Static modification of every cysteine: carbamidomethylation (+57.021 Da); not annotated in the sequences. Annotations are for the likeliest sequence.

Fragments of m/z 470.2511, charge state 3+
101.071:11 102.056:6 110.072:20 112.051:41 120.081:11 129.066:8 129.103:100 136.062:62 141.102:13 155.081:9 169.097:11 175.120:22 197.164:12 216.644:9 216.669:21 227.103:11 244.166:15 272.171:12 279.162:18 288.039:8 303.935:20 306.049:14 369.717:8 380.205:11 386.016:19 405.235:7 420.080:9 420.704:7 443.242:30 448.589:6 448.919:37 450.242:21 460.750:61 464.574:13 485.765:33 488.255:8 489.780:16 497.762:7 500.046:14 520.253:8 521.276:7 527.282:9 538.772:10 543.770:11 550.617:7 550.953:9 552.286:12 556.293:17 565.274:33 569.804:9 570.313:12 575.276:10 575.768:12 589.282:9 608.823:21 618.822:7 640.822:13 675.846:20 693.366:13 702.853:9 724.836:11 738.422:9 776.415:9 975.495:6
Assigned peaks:
175.12 → y1
450.24 → y3
565.27 → y4
693.37 → y5
420.70 → y6²⁺
520.25 → y8²⁺
640.82 → y10²⁺
975.50 → y8-CH4SO
488.26 → y8-CH4SO²⁺
575.28 → y9-H2O²⁺
575.77 → y9-NH3²⁺
608.82 → y10-CH4SO²⁺
448.92 → precursor-CH4SO³⁺
464.57 → precursor-NH3³⁺
101.07 → immonium Q
120.08 → immonium F
Shortlist:
- KLQAQM(+15.99)KDFQR (confidence 0.99)
Mods: oxidation on M6; Monoisotopic mass: 1407.7293 Da; Precursor error: +1.6 ppm; Share of listed intensity explained: 23%; Backbone bonds with an ion: 7 of 10; Protein: Myosin-11 (Myh11, O08638); Order not fixed by the main ion series: L2-Q3, A4-Q5, F9-Q10

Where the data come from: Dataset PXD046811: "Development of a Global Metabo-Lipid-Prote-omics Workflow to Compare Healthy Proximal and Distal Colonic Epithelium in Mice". The biological material was derived from Mus musculus. Sample details: genotype: wild type; health: healthy. Digestion enzyme: trypsin. Spectra were recorded on Q Exactive HF-X using HCD fragmentation.